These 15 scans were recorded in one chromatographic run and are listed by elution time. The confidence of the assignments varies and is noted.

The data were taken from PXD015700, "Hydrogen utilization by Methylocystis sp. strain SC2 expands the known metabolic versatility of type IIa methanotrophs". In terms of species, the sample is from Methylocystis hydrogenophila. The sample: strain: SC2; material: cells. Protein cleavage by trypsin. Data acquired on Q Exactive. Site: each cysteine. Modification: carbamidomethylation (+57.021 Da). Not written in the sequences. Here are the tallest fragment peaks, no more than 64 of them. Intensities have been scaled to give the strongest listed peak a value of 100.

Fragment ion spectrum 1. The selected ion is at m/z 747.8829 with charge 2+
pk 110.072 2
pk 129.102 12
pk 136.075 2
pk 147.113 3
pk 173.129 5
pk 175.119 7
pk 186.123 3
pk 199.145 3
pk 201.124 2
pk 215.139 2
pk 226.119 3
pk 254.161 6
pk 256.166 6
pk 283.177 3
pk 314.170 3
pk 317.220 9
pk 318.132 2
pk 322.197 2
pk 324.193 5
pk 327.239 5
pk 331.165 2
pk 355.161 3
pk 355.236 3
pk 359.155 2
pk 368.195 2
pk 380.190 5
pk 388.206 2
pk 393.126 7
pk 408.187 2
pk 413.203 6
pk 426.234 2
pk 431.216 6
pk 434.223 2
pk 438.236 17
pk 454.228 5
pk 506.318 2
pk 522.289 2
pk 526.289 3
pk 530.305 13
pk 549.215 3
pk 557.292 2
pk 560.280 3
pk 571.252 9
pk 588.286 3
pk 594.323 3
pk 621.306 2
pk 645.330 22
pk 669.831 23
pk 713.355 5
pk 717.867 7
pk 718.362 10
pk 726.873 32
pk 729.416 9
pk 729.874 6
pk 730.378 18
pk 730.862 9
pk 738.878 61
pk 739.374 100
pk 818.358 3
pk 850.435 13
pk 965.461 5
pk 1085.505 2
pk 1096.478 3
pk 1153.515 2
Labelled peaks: 175.119: y1+ +R; 530.305: y6+; 645.330: y7+ +D; 1085.505: y11+; 621.306: y12++ +R; 669.831: y13++ +P; 254.161: b2+ +RP; 850.435: b7+; 965.461: b8+ +D; 588.286: b11-NH3++; 738.878: parent-H2O++; 739.374: parent-NH3++
Match: RPRPPMDDVAGGAR (confidence 90%)

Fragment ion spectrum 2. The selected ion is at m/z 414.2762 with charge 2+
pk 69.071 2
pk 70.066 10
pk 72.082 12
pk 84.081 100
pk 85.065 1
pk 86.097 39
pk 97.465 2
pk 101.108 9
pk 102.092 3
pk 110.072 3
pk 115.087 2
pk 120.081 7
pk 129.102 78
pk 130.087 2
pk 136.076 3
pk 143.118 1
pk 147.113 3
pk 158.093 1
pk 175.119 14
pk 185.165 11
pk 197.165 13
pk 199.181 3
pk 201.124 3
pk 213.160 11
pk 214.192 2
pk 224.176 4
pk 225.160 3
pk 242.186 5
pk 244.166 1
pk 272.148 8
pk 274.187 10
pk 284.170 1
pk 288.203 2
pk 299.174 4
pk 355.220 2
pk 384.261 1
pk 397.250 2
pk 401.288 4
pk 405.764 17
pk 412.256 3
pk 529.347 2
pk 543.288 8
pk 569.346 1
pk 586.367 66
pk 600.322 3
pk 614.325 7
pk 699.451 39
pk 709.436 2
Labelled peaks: 175.119: y1+ +R; 288.203: y2+ +I; 401.288: y3+ +I; 529.347: y4+ +Q; 586.367: y5+ +G; 699.451: y6+ +I; 242.186: b2+ +KI; 158.093: y1-NH3+; 384.261: y3-NH3+; 569.346: y5-NH3+; 224.176: b2-H2O+; 225.160: b2-NH3+; 101.108: a1+; 214.192: a2+; 405.764: parent-NH3++; 299.174: int IGQ; 412.256: int IGQI; 84.081: imm K-NH3; 86.097: imm L/I
Match: KIGQIIR (confidence 75%); else KLGQLIR (confidence 20%)
Leucine and isoleucine cannot be told apart here.

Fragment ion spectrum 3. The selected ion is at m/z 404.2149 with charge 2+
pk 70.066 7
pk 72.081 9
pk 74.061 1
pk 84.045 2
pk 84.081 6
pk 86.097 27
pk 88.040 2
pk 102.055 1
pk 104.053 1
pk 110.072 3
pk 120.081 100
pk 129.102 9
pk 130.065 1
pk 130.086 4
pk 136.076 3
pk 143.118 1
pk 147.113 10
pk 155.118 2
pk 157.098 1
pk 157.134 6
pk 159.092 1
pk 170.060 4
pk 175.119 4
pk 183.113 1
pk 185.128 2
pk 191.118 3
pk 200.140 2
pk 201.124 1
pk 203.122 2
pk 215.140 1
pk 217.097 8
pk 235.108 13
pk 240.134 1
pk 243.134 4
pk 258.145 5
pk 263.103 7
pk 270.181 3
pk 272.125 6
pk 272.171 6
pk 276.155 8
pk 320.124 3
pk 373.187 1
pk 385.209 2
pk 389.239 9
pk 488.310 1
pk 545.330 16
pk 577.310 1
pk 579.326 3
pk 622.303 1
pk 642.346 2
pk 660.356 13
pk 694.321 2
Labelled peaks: 147.113: y1+ +K; 276.155: y2+ +E; 389.239: y3+ +L; 488.310: y4+ +V; 545.330: y5+ +G; 660.356: y6+ +D; 263.103: b2+ +FD; 320.124: b3+ +G; 129.102: y1-H2O+; 130.086: y1-NH3+; 258.145: y2-H2O+; 642.346: y6-H2O+; 235.108: a2+; 157.098: int GV; 215.140: int LE-CO; 243.134: int LE; 270.181: int GVL; 272.125: int DGV; 385.209: int DGVL; 72.081: imm V; 84.045: imm E-H2O; 84.081: imm K-NH3; 86.097: imm L/I; 88.040: imm D; 102.055: imm E; 120.081: imm F
Match: FDGVLEK (confidence 99%)

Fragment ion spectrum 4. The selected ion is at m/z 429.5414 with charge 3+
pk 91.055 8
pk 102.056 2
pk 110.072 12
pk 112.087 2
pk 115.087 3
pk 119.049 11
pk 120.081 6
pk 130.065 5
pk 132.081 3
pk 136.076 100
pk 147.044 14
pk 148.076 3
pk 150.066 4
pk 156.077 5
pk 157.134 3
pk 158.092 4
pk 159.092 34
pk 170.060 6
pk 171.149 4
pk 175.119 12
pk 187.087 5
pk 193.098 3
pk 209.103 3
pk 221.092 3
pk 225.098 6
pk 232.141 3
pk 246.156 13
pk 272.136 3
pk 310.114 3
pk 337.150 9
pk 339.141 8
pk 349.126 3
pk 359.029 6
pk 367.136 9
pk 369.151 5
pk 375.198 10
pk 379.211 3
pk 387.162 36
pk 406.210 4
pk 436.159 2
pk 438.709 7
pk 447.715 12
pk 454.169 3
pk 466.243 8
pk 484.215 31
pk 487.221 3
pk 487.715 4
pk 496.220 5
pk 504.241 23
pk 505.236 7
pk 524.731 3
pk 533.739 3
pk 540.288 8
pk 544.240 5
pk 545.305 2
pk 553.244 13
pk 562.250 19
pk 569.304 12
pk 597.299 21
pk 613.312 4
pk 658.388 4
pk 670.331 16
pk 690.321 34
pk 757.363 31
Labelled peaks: 175.119: y1+ +R; 246.156: y2+ +A; 375.198: y3+ +E; 504.241: y4+ +E; 690.321: y5+ +W; 272.136: b2+ +RD; 387.162: b3+ +D; 484.215: b4+ +P; 597.299: b5+ +L; 158.092: y1-NH3+; 337.150: y5-NH3++; 369.151: b3-H2O+; 569.304: a5+; 102.056: imm E; 112.087: imm R-NH3; 159.092: imm W
Match: RDDPLWEEAR (confidence 99%)

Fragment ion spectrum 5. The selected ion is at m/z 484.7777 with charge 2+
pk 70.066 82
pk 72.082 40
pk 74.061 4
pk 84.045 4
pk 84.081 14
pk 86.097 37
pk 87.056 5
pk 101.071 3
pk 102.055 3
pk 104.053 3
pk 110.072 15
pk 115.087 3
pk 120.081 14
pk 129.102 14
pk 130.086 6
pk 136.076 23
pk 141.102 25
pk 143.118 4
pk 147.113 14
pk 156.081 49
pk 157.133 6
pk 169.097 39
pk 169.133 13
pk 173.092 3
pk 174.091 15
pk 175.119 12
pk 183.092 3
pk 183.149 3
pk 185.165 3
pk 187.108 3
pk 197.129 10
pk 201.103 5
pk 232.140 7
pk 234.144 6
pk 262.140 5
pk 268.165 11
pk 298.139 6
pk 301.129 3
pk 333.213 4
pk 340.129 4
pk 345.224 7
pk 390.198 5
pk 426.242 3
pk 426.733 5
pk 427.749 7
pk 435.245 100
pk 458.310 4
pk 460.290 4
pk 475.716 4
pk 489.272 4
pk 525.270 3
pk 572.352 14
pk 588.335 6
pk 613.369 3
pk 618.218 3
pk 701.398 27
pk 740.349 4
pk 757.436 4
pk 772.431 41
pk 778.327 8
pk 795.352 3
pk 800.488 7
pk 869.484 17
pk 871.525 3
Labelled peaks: 175.119: y1+ +R; 232.140: y2+ +G; 345.224: y3+ +I; 458.310: y4+ +L; 572.352: y5+ +N; 701.398: y6+ +E; 772.431: y7+ +A; 869.484: y8+ +P; 435.245: y8++; 197.129: b2+ +VP; 268.165: b3+ +A; 426.242: y8-H2O++; 426.733: y8-NH3++; 169.133: a2+; 141.102: int PA-CO; 169.097: int PA; 298.139: int PAE; 525.270: int PAENL; 70.066: imm P; 72.082: imm V; 84.045: imm E-H2O; 86.097: imm L/I; 87.056: imm N; 102.055: imm E
Match: VPAENLIGR (confidence 99%)

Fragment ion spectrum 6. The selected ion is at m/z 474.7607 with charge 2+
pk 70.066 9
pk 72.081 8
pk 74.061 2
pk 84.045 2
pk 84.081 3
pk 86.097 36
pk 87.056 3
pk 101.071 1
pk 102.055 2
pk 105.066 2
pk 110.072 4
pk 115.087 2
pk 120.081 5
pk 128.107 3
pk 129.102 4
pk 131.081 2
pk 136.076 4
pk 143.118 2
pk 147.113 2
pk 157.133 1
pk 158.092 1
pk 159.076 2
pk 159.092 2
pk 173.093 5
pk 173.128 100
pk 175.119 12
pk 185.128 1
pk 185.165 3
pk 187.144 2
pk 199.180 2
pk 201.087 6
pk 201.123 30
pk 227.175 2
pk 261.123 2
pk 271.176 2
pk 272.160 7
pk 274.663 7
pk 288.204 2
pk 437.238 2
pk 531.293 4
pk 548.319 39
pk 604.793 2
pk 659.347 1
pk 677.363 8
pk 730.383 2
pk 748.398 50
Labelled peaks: 175.119: y1+ +R; 288.204: y2+ +I; 548.319: y4+ +PY; 274.663: y4++; 677.363: y5+ +E; 748.398: y6+ +A; 201.123: b2+ +SI; 272.160: b3+ +A; 158.092: y1-NH3+; 271.176: y2-NH3+; 531.293: y4-NH3+; 659.347: y5-H2O+; 730.383: y6-H2O+; 173.128: a2+; 157.133: int IA-CO; 173.093: int AE-CO; 185.128: int IA; 201.087: int AE; 261.123: int PY; 70.066: imm P; 84.045: imm E-H2O; 86.097: imm L/I; 102.055: imm E; 136.076: imm Y
Match: SIAEPYIR (confidence 99%)

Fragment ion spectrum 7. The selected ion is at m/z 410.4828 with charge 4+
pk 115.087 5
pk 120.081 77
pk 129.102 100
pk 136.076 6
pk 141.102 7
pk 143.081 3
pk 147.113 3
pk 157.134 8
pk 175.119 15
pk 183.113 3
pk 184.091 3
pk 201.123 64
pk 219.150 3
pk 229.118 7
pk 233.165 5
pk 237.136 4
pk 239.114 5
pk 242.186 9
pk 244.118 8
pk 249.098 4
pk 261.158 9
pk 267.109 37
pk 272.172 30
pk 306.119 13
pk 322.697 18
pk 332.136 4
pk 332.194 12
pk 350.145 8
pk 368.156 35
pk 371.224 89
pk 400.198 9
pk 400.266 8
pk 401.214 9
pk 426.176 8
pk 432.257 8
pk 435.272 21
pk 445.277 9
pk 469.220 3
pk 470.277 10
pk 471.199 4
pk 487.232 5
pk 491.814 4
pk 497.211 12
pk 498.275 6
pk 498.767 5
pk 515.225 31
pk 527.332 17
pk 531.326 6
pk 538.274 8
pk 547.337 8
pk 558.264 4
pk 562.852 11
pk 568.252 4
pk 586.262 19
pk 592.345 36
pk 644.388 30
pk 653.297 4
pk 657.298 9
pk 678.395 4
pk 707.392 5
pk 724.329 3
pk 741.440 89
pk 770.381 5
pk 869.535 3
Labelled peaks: 175.119: y1+ +R; 272.172: y2+ +P; 400.266: y3+ +K; 547.337: y4+ +F; 644.388: y5+ +P; 322.697: y5++; 741.440: y6+ +P; 371.224: y6++; 869.535: y7+ +K; 435.272: y7++; 491.814: y8++ +L; 527.332: y9++ +A; 562.852: y10++ +A; 267.109: b2+ +HE; 368.156: b3+ +T; 515.225: b4+ +F; 586.262: b5+ +A; 657.298: b6+ +A; 770.381: b7+ +L; 678.395: y12-NH3++; 249.098: b2-H2O+; 350.145: b3-H2O+; 497.211: b4-H2O+; 568.252: b5-H2O+; 239.114: a2+; 487.232: a4+; 558.264: a5+; 115.087: int AA-CO; 143.081: int AA; 242.186: int LK; 470.277: int KPPF; 120.081: imm F
Match: HETFAALKPPFKPR (confidence 99%)

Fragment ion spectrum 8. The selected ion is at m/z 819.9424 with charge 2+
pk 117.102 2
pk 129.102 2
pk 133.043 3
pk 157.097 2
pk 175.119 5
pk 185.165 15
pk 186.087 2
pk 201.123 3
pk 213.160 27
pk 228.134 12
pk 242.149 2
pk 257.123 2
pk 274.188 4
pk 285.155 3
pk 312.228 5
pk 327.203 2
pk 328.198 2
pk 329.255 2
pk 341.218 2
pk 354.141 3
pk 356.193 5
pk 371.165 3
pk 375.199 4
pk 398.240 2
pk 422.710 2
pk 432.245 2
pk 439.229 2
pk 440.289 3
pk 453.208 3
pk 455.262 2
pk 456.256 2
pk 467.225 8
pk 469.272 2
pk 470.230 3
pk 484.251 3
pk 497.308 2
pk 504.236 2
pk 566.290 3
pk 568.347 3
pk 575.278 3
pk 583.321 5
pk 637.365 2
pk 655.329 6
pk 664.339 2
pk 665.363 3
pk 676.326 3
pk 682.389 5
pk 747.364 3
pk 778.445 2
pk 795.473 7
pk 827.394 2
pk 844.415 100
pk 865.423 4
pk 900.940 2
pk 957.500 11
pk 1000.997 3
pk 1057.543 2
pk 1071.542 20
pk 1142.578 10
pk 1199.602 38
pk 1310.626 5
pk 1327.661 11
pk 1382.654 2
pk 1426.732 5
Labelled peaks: 175.119: y1+ +R; 375.199: y3+ +AE; 504.236: y4+ +E; 575.278: y5+ +A; 676.326: y6+ +T; 747.364: y7+ +A; 844.415: y8+ +P; 422.710: y8++; 957.500: y9+ +I; 1071.542: y10+ +N; 1142.578: y11+ +A; 1199.602: y12+ +G; 1327.661: y13+ +Q; 664.339: y13++; 1426.732: y14+ +V; 213.160: b2+ +LV; 312.228: b3+ +V; 440.289: b4+ +Q; 497.308: b5+ +G; 568.347: b6+ +A; 682.389: b7+ +N; 795.473: b8+ +I; 827.394: y8-NH3+; 1310.626: y13-NH3+; 655.329: y13-H2O++; 665.363: b7-NH3+; 778.445: b8-NH3+; 185.165: a2+; 186.087: int QG; 228.134: int VQ; 257.123: int QGA; 285.155: int VQG; 327.203: int VVQ; 356.193: int VQGA; 371.165: int QGAN
Match: LVVQGANIPATAEAER (confidence 99%)

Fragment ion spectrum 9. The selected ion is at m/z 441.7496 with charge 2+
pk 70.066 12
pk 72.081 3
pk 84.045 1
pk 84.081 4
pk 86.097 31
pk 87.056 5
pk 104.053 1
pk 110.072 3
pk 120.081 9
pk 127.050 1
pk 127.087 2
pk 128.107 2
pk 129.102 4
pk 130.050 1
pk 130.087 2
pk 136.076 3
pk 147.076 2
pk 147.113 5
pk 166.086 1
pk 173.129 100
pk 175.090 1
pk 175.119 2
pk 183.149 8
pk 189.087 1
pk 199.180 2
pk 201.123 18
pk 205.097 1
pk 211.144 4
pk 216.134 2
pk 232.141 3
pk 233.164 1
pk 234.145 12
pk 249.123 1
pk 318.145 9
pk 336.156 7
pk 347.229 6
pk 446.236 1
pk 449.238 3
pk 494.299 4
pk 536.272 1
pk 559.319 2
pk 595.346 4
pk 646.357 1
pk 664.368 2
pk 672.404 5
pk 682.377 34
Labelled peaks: 147.113: y1+ +K; 234.145: y2+ +S; 347.229: y3+ +L; 494.299: y4+ +F; 595.346: y5+ +T; 682.377: y6+ +S; 201.123: b2+ +SL; 536.272: b5+ +STF; 129.102: y1-H2O+; 130.087: y1-NH3+; 216.134: y2-H2O+; 664.368: y6-H2O+; 173.129: a2+; 189.087: int ST; 249.123: int TF; 318.145: int STF-H2O; 336.156: int STF; 449.238: int LSTF; 84.081: imm K-NH3; 86.097: imm L/I; 120.081: imm F
Match: SLSTFLSK (confidence 99%)

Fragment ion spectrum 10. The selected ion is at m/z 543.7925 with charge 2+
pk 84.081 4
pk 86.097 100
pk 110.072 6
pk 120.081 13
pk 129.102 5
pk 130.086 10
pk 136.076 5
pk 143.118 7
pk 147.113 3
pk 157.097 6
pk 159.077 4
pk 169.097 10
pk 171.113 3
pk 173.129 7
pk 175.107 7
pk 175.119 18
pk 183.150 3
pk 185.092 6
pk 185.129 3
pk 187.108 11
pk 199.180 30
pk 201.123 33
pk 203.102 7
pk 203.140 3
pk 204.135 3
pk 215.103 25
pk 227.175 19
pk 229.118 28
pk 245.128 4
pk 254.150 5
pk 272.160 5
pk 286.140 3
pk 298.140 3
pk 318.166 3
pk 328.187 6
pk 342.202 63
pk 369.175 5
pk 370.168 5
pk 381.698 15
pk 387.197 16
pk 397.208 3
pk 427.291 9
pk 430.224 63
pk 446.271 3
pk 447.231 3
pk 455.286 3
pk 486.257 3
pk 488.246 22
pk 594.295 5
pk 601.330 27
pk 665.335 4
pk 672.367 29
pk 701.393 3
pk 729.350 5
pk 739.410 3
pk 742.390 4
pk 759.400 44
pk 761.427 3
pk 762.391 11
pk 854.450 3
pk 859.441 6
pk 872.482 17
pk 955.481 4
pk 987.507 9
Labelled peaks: 175.119: y1+ +R; 387.197: y3+ +PD; 488.246: y4+ +T; 601.330: y5+ +L; 672.367: y6+ +A; 759.400: y7+ +S; 872.482: y8+ +L; 987.507: y9+ +D; 215.103: b2+ +VD; 328.187: b3+ +L; 486.257: b5+ +SA; 370.168: y3-NH3+; 397.208: b4-H2O+; 187.108: a2+; 159.077: int SA; 173.129: int LS-CO; 185.129: int AL; 201.123: int LS; 229.118: int DL; 254.150: int LSA-H2O; 272.160: int LSA; 86.097: imm L/I
Match: VDLSALTPDR (confidence 99%)

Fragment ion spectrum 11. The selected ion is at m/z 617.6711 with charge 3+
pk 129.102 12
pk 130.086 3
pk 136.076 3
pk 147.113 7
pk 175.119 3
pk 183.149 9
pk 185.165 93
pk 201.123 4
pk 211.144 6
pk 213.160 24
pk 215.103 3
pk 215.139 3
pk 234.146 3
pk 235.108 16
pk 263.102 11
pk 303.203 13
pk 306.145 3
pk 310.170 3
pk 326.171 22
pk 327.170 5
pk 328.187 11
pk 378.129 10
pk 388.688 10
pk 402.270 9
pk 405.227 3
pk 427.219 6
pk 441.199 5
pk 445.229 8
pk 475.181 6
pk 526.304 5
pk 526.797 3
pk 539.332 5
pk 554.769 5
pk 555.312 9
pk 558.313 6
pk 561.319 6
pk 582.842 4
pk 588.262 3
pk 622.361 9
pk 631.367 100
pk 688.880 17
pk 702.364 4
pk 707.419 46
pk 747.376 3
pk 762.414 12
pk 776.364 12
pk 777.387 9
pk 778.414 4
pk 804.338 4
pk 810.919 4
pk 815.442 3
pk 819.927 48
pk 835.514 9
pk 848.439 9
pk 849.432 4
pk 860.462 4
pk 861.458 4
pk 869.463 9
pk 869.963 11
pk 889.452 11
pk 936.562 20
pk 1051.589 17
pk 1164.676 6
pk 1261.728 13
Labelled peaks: 147.113: y1+ +K; 303.203: y3+ +GV; 402.270: y4+ +V; 539.332: y5+ +H; 707.419: y7+ +PA; 835.514: y8+ +K; 936.562: y9+ +T; 1051.589: y10+ +D; 1164.676: y11+ +L; 582.842: y11++; 1261.728: y12+ +P; 631.367: y12++; 688.880: y13++ +D; 762.414: y14++ +F; 819.927: y15++ +D; 869.463: y16++ +V; 213.160: b2+ +LV; 328.187: b3+ +D; 129.102: y1-H2O+; 130.086: y1-NH3+; 622.361: y12-H2O++; 810.919: y15-H2O++; 860.462: y16-H2O++; 185.165: a2+; 183.149: int PL-CO; 211.144: int PL; 215.103: int VD; 235.108: int DF-CO; 263.102: int DF; 326.171: int DPL; 378.129: int DFD; 405.227: int PAHV; 427.219: int PLDT; 441.199: int DPLD; 475.181: int DFDP; 555.312: int PLDTK; 869.963: y16++ isotope
Match: LVDFDPLDTKPAHVGVK (confidence 99%)

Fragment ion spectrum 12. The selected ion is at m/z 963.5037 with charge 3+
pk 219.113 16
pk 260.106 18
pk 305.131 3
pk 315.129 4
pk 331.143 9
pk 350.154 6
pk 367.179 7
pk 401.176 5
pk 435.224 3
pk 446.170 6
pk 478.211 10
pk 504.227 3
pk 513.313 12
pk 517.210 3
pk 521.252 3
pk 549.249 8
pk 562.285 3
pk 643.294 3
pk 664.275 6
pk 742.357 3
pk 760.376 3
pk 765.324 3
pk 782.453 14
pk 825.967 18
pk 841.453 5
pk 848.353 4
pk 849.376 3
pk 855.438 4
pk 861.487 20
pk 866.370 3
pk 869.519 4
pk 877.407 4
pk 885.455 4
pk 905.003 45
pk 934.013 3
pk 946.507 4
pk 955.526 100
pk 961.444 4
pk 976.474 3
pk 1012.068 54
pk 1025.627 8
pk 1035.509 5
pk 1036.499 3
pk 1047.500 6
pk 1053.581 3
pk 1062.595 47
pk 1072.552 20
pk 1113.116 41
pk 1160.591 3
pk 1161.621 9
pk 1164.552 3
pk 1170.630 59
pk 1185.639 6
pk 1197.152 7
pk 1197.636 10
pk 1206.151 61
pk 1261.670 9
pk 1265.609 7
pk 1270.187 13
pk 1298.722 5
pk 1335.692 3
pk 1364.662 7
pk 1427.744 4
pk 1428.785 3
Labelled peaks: 869.519: y9+; 1025.627: y10+ +R; 513.313: y10++; 782.453: y16++; 825.967: y17++ +S; 861.487: y18++ +A; 905.003: y19++ +S; 955.526: y20++ +T; 1012.068: y21++ +L; 1062.595: y22++ +T; 1113.116: y23++ +T; 1170.630: y24++ +D; 1206.151: y25++ +A; 1270.187: y26++ +Q; 1335.692: y27++ +M; 219.113: b2+ +FA; 350.154: b3+ +M; 478.211: b4+ +Q; 549.249: b5+ +A; 664.275: b6+ +D; 765.324: b7+ +T; 866.370: b8+ +T; 1053.581: y22-H2O++; 1161.621: y24-H2O++; 1197.152: y25-H2O++; 1197.636: y25-NH3++; 1261.670: y26-NH3++; 848.353: b8-H2O+; 961.444: b9-H2O+; 521.252: a5+; 260.106: int MQ; 315.129: int QAD; 331.143: int AMQ; 446.170: int MQAD
Match: FAMQADTTLTSASPAALADRPIAVVAGSR (confidence 99%)

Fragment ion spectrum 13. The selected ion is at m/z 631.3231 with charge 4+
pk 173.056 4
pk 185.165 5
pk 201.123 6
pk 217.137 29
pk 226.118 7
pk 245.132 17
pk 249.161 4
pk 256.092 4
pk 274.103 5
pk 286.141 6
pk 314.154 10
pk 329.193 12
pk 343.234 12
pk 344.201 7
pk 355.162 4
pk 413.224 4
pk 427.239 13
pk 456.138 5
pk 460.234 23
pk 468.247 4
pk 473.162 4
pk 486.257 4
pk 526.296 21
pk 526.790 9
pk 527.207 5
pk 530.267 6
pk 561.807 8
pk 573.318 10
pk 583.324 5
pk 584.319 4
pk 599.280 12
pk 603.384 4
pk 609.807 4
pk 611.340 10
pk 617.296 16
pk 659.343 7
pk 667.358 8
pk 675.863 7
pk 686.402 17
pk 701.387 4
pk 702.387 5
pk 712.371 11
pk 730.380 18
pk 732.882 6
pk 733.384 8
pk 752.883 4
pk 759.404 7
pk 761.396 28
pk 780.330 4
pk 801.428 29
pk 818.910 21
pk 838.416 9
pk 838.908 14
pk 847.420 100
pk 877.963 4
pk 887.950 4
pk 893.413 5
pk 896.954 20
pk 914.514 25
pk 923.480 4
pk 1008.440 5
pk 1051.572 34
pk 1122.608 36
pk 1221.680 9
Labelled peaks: 329.193: y3+ +GPR; 460.234: y4+ +M; 573.318: y5+ +I; 686.402: y6+ +L; 801.428: y7+ +D; 914.514: y8+ +I; 1051.572: y9+ +H; 1122.608: y10+ +A; 561.807: y10++; 1221.680: y11+ +V; 611.340: y11++; 675.863: y12++ +E; 732.882: y13++ +N; 761.396: y14++ +G; 818.910: y15++ +D; 847.420: y16++ +G; 896.954: y17++ +V; 245.132: b2+ +ML; 344.201: b3+ +V; 530.267: b5+ +GE; 617.296: b6+ +S; 730.380: b7+ +L; 752.883: y14-NH3++; 838.416: y16-H2O++; 838.908: y16-NH3++; 887.950: y17-H2O++; 599.280: b6-H2O+; 712.371: b7-H2O+; 217.137: a2+; 702.387: a7+; 173.056: int GD; 201.123: int SL; 256.092: int GES-H2O; 274.103: int GES; 286.141: int VGE; 733.384: y13++ isotope
Match: MLVGESLVGDGNEVAHIDLIMGPR (confidence 99%)

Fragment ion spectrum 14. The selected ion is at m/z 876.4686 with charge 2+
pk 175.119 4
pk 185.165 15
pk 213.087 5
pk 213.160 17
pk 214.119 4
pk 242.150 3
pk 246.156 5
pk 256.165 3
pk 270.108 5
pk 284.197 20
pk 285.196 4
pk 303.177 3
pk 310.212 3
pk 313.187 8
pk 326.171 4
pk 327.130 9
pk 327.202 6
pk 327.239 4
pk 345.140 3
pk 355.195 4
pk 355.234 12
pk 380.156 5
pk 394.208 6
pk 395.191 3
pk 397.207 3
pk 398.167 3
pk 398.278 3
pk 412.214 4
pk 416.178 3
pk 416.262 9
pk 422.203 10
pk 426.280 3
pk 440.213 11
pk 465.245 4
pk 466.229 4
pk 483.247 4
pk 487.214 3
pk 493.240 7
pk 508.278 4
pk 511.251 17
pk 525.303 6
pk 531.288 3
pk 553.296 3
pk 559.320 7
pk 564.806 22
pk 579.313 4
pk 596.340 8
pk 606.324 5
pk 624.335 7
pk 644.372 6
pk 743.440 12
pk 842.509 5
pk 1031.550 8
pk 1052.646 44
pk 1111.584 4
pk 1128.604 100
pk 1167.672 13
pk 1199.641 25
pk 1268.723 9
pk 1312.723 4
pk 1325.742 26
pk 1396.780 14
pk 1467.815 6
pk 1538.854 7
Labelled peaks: 175.119: y1+ +R; 246.156: y2+ +A; 559.320: y5+ +AIE; 1031.550: y9+; 1128.604: y10+ +P; 564.806: y10++; 1199.641: y11+ +A; 1312.723: y12+ +L; 440.213: b5+; 553.296: b6+ +L; 624.335: b7+ +A; 1111.584: y10-NH3+; 422.203: b5-H2O+; 606.324: b7-H2O+; 525.303: a6+; 596.340: a7+; 270.108: int GPD; 326.171: int PDL; 327.130: int GGPD; 397.207: int PDLA
Match: IGGPDLAPPLFDAIEAR (confidence 90%)

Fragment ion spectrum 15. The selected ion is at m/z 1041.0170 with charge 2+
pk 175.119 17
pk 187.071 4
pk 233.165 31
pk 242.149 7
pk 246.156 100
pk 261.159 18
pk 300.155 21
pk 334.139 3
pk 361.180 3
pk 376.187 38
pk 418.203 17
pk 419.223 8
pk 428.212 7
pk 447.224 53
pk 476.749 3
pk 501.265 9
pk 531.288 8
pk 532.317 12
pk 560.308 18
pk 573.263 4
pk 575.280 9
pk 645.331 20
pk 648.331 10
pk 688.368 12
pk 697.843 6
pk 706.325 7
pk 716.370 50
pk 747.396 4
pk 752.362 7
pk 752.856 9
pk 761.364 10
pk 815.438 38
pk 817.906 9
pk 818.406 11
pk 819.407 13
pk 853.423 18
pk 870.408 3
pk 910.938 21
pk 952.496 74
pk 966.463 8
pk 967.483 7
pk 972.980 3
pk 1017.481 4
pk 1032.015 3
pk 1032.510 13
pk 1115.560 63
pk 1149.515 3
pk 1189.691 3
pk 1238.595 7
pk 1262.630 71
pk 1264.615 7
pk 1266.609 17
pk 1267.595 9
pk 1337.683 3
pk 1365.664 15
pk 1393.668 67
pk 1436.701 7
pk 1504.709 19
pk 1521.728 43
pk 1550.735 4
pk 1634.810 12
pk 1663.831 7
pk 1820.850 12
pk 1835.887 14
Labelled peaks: 175.119: y1+ +R; 246.156: y2+ +A; 361.180: y3+ +D; 418.203: y4+ +G; 531.288: y5+ +I; 645.331: y6+ +N; 716.370: y7+ +A; 815.438: y8+ +V; 952.496: y9+ +H; 476.749: y9++; 1115.560: y10+ +Y; 1262.630: y11+ +F; 1393.668: y12+ +M; 1521.728: y13+ +Q; 761.364: y13++; 1634.810: y14+ +L; 817.906: y14++; 853.423: y15++ +A; 910.938: y16++ +D; 967.483: y17++ +I; 261.159: b2+ +FI; 376.187: b3+ +D; 447.224: b4+ +A; 560.308: b5+ +L; 688.368: b6+ +Q; 819.407: b7+ +M; 1365.664: b11+; 1436.701: b12+ +A; 1550.735: b13+ +N; 1663.831: b14+ +I; 1835.887: b16+ +GD; 1504.709: y13-NH3+; 752.362: y13-H2O++; 752.856: y13-NH3++; 233.165: a2+; 532.317: a5+; 1032.015: parent-H2O++; 1032.510: parent-NH3++; 187.071: int DA; 242.149: int LQ; 300.155: int IDA; 428.212: int DALQ; 818.406: y14++ isotope
Match: FIDALQMFYHVANIGDAR (confidence 99%)